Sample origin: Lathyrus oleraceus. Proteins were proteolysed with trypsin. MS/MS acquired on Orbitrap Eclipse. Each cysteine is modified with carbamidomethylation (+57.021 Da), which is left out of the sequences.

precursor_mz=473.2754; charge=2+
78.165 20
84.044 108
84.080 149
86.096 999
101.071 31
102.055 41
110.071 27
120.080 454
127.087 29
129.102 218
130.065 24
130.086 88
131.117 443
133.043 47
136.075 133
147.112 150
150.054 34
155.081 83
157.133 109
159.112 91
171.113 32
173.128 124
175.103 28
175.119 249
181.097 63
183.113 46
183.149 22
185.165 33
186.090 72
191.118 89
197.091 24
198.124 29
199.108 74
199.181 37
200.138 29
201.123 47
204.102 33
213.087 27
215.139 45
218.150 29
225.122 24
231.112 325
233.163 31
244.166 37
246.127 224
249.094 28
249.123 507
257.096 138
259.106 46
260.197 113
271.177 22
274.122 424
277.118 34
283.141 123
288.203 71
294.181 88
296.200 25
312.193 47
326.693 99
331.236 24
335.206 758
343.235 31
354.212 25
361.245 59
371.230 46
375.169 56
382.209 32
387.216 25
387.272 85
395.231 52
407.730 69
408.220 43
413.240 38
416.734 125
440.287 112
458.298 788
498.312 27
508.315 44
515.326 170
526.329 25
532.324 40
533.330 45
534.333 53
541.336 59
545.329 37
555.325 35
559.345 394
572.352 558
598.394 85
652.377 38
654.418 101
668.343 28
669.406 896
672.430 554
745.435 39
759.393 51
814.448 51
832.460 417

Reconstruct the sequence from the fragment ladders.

The precursor has m/z 473.2754 and charge 2+, which gives a neutral mass of 944.536 Da.

y series read C-terminus first; origin at water plus a proton (19.018):
y1 147.112: +128.094 = K
y2 260.197: +113.085 = L/I
y3 361.245: +101.048 = T
y4 458.298: +97.053 = P
y5 559.345: +101.047 = T
y6 672.430: +113.085 = L/I
y7 832.460: +160.030 = C(+57.02)
MH+ - last y ion: 113.08 = L/I

This spectrum was matched to LCLTPTLK, which has a computed mass of 944.536 Da. Telling L from I takes more than these masses.

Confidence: 0.99
Fragment annotation:
* 147.11 = y1
* 260.20 = y2
* 361.25 = y3
* 458.30 = y4
* 559.35 = y5
* 672.43 = y6
* 832.46 = y7
* 416.73 = y7(2+)
* 274.12 = b2
* 129.10 = y1-18
* 130.09 = y1-17
* 343.24 = y3-18
* 440.29 = y4-18
* 541.34 = y5-18
* 654.42 = y6-18
* 814.45 = y7-18
* 407.73 = y7-18(2+)
* 408.22 = y7-17(2+)
* 668.34 = b6-18
* 246.13 = a2
* 294.18 = int LTP-18
* 312.19 = int LTP
* 375.17 = int CLT
* 413.24 = int LTPT
* 84.08 = imm(K-17)
* 86.10 = imm(L/I)
* 133.04 = imm(C(cam))